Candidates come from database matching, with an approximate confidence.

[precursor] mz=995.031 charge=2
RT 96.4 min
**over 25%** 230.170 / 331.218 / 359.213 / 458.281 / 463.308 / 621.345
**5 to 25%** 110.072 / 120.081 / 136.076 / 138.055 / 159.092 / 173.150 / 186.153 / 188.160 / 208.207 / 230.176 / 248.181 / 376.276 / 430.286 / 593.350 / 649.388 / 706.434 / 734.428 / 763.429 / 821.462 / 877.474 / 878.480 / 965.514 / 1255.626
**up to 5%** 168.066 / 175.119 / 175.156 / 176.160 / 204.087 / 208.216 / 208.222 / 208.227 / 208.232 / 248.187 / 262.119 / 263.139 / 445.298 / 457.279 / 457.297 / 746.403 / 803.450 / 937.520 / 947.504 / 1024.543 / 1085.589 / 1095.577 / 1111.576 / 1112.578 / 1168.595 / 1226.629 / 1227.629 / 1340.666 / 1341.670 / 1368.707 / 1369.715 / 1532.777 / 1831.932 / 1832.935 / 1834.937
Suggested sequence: (+229.16)-EVYLSGSFNNWSK(+229.16)
Confidence: 99%
Could also be: none in contention
Matched intensity: 84%
Cleavages seen: 12 of 12
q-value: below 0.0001
Order taken from the database: none
Matched peaks: y(1)+ at 376.276 | y(2)+ at 463.308 | y(3)+ at 649.388 | y(4)+ at 763.429 | y(5)+ at 877.474 | y(6)+ at 1024.543 | y(7)+ at 1111.576 | y(8)+ at 1168.595 | y(9)+ at 1255.626 | y(10)+ at 1368.707 | b(1)+ at 359.213 | b(2)+ at 458.281 | b(3)+ at 621.345 | b(4)+ at 734.428 | b(5)+ at 821.462 | b(6)+ at 878.480 | b(7)+ at 965.514 | b(8)+ at 1112.578 | b(9)+ at 1226.629 | b(10)+ at 1340.666 | y(2)-H2O+ at 445.298 | y(4)-NH3+ at 746.403 | b(5)-H2O+ at 803.450 | b(7)-H2O+ at 947.504 | a(1)+ at 331.218 | a(2)+ at 430.286 | a(3)+ at 593.350 | a(4)+ at 706.434 | a(7)+ at 937.520 | internal FN at 262.119 | internal VY at 263.139 | imm. F at 120.081 | imm. Y at 136.076 | imm. W at 159.092 | whole tag at 230.170 | b(9)+ isotope at 1227.629 | b(10)+ isotope at 1341.670 | y(10)+ isotope at 1369.715

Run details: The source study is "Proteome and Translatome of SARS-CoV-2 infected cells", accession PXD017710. This one is from Homo sapiens. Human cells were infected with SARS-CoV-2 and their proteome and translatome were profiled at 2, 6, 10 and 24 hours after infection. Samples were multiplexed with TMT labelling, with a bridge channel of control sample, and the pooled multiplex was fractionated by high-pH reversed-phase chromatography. Recorded for this sample: run type: fraction series; material: cells; fraction: 6. Proteins were proteolysed with trypsin. These are HCD spectra acquired on Q Exactive HF.